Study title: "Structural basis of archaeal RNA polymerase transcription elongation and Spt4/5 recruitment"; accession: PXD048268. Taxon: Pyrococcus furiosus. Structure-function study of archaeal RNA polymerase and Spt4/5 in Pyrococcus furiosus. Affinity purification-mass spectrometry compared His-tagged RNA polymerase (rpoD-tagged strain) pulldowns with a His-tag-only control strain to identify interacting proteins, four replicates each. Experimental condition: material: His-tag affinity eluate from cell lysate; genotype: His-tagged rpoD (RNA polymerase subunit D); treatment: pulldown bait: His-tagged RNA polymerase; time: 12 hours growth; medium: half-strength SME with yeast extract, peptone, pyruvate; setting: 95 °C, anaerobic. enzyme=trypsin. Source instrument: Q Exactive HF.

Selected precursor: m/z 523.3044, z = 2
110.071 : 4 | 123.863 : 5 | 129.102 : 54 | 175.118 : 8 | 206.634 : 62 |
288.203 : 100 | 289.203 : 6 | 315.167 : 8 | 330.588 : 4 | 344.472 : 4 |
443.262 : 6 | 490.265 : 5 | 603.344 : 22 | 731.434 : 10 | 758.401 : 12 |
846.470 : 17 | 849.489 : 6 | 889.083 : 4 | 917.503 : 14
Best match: KADKISDLR [high]
Modifications: none
Elemental formula: C44H80N14O15
Intensity explained: 57%
Backbone bonds with an ion: 7 of 8
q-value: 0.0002
Source protein: DNA-directed RNA polymerase subunit Rpo1C (rpo1C, Q8U0M5)
Position in protein: 206-214
Protein's organism: Pyrococcus furiosus
Neutral mass: 1044.594 Da
Order not fixed by the main ion series: S6-D7
Fragment matches: 175.118: y1 | 288.203: y2 | 490.265: y4 | 603.344: y5 | 731.434: y6 | 846.470: y7 | 917.503: y8 | 315.167: b3 | 443.262: b4 | 758.401: b7